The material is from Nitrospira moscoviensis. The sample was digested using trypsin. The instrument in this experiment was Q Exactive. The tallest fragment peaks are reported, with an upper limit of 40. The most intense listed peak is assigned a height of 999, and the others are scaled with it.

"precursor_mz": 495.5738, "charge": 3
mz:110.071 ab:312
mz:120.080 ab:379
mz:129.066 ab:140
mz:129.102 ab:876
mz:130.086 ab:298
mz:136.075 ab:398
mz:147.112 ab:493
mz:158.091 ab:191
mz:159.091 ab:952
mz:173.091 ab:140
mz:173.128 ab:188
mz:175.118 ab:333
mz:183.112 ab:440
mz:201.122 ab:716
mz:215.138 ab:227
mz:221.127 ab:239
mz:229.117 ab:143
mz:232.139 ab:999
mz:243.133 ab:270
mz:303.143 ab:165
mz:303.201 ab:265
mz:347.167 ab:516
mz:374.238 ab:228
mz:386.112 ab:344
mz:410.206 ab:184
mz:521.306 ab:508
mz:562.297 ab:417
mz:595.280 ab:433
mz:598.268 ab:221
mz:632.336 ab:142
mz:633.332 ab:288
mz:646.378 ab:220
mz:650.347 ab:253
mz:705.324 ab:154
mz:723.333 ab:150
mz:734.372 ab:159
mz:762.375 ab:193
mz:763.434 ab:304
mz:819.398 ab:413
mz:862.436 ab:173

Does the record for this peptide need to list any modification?
No, none.

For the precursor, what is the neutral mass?
Result 1483.700 Da; calc: (m/z − 1.00728) × 3.

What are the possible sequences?
YRLEAEGATFDGR, 99%

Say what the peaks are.
- 120.080: F immonium
- 136.075: Y immonium
- 158.091: y1-NH3
- 175.118: y1
- 232.139: y2
- 303.143: b2-NH3
- 347.167: y3
- 410.206: b7++
- 562.297: b4
- 595.280: y5
- 633.332: b5
- 705.324: y7-H2O
- 723.333: y7
- 762.375: b6
- 819.398: b7

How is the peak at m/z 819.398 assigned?
m/z 819.398: b7, the first 7 residues (YRLEAEG), charge 1+.